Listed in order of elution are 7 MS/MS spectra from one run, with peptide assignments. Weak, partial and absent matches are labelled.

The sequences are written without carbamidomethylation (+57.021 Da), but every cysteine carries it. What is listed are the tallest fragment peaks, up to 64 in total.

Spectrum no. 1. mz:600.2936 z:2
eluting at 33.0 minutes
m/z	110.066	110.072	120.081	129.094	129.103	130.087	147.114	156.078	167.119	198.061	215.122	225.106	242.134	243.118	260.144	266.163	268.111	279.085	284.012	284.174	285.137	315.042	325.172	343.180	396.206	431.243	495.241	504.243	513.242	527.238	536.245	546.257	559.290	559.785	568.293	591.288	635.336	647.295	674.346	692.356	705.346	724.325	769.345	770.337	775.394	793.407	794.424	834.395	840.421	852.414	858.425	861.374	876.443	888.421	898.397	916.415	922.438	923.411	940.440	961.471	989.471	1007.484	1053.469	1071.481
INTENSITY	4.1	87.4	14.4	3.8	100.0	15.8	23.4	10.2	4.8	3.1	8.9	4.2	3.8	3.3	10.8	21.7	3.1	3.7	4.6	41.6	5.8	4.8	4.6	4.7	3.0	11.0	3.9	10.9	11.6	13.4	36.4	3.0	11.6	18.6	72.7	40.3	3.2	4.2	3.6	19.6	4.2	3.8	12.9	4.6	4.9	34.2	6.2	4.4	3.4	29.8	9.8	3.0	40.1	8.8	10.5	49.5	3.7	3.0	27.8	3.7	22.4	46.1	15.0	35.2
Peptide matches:
1) KMM(ox)TGGFFHK: very high, 99%
Matched intensity: 85%
Bonds covered: 8 of 9
Taxon: Homo sapiens
Measured neutral mass: 1198.573 Da
Labelled peaks: 147.114 [y1] | 284.174 [y2] | 431.243 [y3] | 635.336 [y5] | 692.356 [y6] | 793.407 [y7] | 940.440 [y8] | 1071.481 [y9] | 536.245 [y9(2+)] | 260.144 [b2] | 769.345 [b7] | 916.415 [b8] | 1053.469 [b9] | 527.238 [b9(2+)] | 129.103 [y1-H2O] | 130.087 [y1-NH3] | 266.163 [y2-H2O] | 775.394 [y7-H2O] | 876.443 [y8-CH4SO] | 922.438 [y8-H2O] | 923.411 [y8-NH3] | 1007.484 [y9-CH4SO] | 504.243 [y9-CH4SO(2+)] | 242.134 [b2-H2O] | 243.118 [b2-NH3] | 343.180 [b3-CH4SO] | 705.346 [b7-CH4SO] | 852.414 [b8-CH4SO] | 898.397 [b8-H2O] | 989.471 [b9-CH4SO] | 888.421 [a8] | 568.293 [p-CH4SO(2+)] | 591.288 [p-H2O(2+)] | 279.085 [int(MM(ox))] | 285.137 [int(FH)] | 110.072 [immonium H] | 120.081 [immonium F]

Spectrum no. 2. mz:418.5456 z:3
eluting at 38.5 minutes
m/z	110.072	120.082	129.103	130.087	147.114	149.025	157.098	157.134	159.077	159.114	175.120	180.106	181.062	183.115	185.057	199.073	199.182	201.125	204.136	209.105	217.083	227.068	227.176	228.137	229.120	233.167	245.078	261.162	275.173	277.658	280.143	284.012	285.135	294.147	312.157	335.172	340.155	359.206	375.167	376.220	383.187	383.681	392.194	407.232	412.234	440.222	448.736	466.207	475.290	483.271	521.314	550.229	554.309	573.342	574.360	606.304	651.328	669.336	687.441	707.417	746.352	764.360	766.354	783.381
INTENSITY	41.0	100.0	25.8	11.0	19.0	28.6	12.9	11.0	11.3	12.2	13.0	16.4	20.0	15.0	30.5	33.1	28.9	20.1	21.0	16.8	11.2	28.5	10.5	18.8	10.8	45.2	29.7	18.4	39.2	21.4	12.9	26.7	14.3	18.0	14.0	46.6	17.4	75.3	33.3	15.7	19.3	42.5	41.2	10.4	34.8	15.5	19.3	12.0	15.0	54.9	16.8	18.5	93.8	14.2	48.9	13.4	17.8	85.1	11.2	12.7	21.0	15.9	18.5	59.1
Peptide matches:
1) EDLLNN(deam)AAHAGK: very high, 99%
Matched intensity: 52%
Bonds covered: 10 of 11
Taxon: Homo sapiens
Measured neutral mass: 1252.615 Da
Labelled peaks: 147.114 [y1] | 204.136 [y2] | 275.173 [y3] | 412.234 [y4] | 483.271 [y5] | 554.309 [y6] | 277.658 [y6(2+)] | 669.336 [y7] | 335.172 [y7(2+)] | 783.381 [y8] | 392.194 [y8(2+)] | 448.736 [y9(2+)] | 245.078 [b2] | 129.103 [y1-H2O] | 130.087 [y1-NH3] | 766.354 [y8-NH3] | 383.681 [y8-NH3(2+)] | 440.222 [y9-NH3(2+)] | 227.068 [b2-H2O] | 340.155 [b3-H2O] | 217.083 [a2] | 199.182 [int(LL-CO)] | 201.125 [int(DL-CO)] | 209.105 [int(AH)] | 227.176 [int(LL)] | 228.137 [int(LN)] | 229.120 [int(DL)] | 280.143 [int(AAH)] | 110.072 [immonium H]

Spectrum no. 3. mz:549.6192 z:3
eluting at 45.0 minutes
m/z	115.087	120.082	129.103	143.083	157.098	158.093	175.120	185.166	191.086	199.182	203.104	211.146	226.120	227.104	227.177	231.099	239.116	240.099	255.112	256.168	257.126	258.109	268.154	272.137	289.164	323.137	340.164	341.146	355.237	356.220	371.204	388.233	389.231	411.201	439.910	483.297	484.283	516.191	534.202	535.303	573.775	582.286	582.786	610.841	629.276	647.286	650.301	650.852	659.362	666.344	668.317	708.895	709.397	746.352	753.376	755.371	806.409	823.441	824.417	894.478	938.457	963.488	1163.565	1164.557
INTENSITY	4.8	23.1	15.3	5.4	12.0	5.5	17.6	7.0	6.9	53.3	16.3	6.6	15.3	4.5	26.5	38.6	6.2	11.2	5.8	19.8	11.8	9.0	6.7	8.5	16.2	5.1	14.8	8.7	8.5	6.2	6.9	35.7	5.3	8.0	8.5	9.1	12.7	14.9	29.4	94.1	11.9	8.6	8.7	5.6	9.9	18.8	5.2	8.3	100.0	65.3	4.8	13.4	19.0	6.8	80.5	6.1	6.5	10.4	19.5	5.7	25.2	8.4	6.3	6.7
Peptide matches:
1) LIQQPQ(deam)NASMFVNR: very low, 35%
2) LIQQ(deam)PQNASMFVNR: very low, 30%
3) LIQ(deam)QPQNASMFVNR: very low, 30%
Taxon: Homo sapiens
Measured neutral mass: 1645.836 Da
Labelled peaks under the best match: 175.120 [y1] | 289.164 [y2] | 388.233 [y3] | 535.303 [y4] | 268.154 [y4(2+)] | 666.344 [y5] | 753.376 [y6] | 824.417 [y7] | 938.457 [y8] | 1164.557 [y10] | 582.786 [y10(2+)] | 227.177 [b2] | 355.237 [b3] | 483.297 [b4] | 709.397 [b6] | 823.441 [b7] | 894.478 [b8] | 158.093 [y1-NH3] | 272.137 [y2-NH3] | 371.204 [y3-NH3] | 573.775 [y10-H2O(2+)] | 806.409 [b7-NH3] | 963.488 [b9-H2O] | 199.182 [a2] | 226.120 [int(QP)] | 227.104 [int(PQ(deam))] | 257.126 [int(QQ)] | 341.146 [int(PQ(deam)N)] | 120.082 [immonium F]

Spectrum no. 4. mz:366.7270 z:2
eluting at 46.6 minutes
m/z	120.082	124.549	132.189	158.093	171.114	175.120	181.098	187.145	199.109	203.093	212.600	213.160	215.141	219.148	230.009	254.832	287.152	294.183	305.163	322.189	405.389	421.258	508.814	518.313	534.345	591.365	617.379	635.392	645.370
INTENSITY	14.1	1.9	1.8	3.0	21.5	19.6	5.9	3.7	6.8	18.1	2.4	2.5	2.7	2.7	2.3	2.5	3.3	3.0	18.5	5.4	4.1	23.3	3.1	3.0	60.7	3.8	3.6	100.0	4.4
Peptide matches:
1) PTLVFR: very high, 99%
Matched intensity: 85%
Bonds covered: 5 of 5
Taxon: Homo sapiens
Measured neutral mass: 731.439 Da
Labelled peaks: 175.120 [y1] | 322.189 [y2] | 421.258 [y3] | 534.345 [y4] | 635.392 [y5] | 199.109 [b2] | 158.093 [y1-NH3] | 305.163 [y2-NH3] | 617.379 [y5-H2O] | 181.098 [b2-H2O] | 294.183 [b3-H2O] | 171.114 [a2] | 187.145 [int(TL-CO)] | 213.160 [int(LV)] | 215.141 [int(TL)] | 120.082 [immonium F]

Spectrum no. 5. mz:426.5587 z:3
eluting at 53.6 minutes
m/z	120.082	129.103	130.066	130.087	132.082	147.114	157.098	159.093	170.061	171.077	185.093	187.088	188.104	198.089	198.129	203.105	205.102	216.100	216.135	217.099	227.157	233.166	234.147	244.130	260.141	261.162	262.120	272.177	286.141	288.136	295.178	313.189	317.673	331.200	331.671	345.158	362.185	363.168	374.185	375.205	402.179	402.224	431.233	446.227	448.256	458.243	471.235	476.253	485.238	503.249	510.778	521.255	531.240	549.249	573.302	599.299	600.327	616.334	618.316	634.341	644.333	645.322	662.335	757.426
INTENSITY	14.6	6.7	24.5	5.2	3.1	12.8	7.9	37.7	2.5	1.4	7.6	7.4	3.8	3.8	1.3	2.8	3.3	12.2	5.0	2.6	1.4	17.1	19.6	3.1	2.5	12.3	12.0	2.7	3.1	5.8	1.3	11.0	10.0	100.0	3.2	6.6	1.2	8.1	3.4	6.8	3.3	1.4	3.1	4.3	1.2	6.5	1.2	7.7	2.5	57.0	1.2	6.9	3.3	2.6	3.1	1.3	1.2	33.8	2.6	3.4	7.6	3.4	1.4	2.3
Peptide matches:
1) IFNTWLGDPSK: very high, 99%
Matched intensity: 80%
Bonds covered: 9 of 10
Taxon: Homo sapiens
Measured neutral mass: 1276.654 Da
Labelled peaks: 147.114 [y1] | 234.147 [y2] | 331.200 [y3] | 446.227 [y4] | 503.249 [y5] | 616.334 [y6] | 261.162 [b2] | 375.205 [b3] | 476.253 [b4] | 662.335 [b5] | 129.103 [y1-H2O] | 130.087 [y1-NH3] | 216.135 [y2-H2O] | 313.189 [y3-H2O] | 157.098 [y3-H2O(2+)] | 485.238 [y5-H2O] | 458.243 [b4-H2O] | 233.166 [a2] | 448.256 [a4] | 634.341 [a5] | 185.093 [int(PS)] | 188.104 [int(NT-CO)] | 198.089 [int(NT-H2O)] | 216.100 [int(NT)] | 260.141 [int(TW-CO)] | 262.120 [int(FN)] | 286.141 [int(LGD)] | 288.136 [int(TW)] | 345.158 [int(FNT-H2O)] | 363.168 [int(FNT)] | 402.179 [int(NTW)] | 549.249 [int(FNTW)] | 120.082 [immonium F] | 159.093 [immonium W]

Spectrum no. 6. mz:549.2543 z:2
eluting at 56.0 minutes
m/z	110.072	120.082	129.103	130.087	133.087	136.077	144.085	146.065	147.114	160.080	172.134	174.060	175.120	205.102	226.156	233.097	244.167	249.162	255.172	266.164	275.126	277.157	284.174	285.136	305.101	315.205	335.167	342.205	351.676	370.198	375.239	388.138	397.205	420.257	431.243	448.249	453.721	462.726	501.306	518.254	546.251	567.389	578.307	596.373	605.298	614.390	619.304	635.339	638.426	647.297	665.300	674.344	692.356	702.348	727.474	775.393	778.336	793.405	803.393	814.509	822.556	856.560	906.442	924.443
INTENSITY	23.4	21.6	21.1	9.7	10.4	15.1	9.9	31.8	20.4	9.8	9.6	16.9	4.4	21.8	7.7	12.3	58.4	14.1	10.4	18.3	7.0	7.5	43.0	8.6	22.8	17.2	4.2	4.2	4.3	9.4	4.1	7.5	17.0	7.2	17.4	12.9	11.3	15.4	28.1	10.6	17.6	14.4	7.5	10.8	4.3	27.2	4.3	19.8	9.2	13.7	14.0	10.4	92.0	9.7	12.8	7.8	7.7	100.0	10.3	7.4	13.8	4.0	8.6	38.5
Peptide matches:
1) (ac)-MMTGGFFHK: very high, 99%
Matched intensity: 57%
Bonds covered: 8 of 8
Taxon: Homo sapiens
Measured neutral mass: 1096.494 Da
Labelled peaks: 147.114 [y1] | 284.174 [y2] | 431.243 [y3] | 578.307 [y4] | 635.339 [y5] | 692.356 [y6] | 793.405 [y7] | 397.205 [y7(2+)] | 924.443 [y8] | 462.726 [y8(2+)] | 174.060 [b1] | 305.101 [b2] | 129.103 [y1-H2O] | 130.087 [y1-NH3] | 266.164 [y2-H2O] | 775.393 [y7-H2O] | 906.442 [y8-H2O] | 453.721 [y8-H2O(2+)] | 388.138 [b3-H2O] | 146.065 [a1] | 205.102 [int(MT-CO)] | 233.097 [int(MT)] | 285.136 [int(FH)] | 110.072 [immonium H] | 120.082 [immonium F]

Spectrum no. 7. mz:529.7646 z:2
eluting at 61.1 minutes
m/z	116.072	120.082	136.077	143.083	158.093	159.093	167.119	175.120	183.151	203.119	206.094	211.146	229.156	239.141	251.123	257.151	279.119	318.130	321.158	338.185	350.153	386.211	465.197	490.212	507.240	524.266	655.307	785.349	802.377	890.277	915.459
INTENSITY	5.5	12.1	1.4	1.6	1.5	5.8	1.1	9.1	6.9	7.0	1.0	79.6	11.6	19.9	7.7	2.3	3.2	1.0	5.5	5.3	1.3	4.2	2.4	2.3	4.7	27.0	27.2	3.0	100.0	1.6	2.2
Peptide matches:
1) (ac)-TIFMWYR: very high, 99%
Matched intensity: 72%
Bonds covered: 6 of 6
Taxon: Homo sapiens
Measured neutral mass: 1057.515 Da
Labelled peaks: 175.120 [y1] | 338.185 [y2] | 524.266 [y3] | 655.307 [y4] | 802.377 [y5] | 915.459 [y6] | 257.151 [b2] | 158.093 [y1-NH3] | 321.158 [y2-NH3] | 507.240 [y3-NH3] | 785.349 [y5-NH3] | 239.141 [b2-H2O] | 386.211 [b3-H2O] | 116.072 [a1] | 229.156 [a2] | 251.123 [int(FM-CO)] | 279.119 [int(FM)] | 318.130 [int(MW)] | 350.153 [int(WY)] | 465.197 [int(FMW)] | 120.082 [immonium F] | 136.077 [immonium Y] | 159.093 [immonium W]

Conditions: The material is from Homo sapiens. Digestion enzyme: trypsin. Spectra were acquired by HCD fragmentation.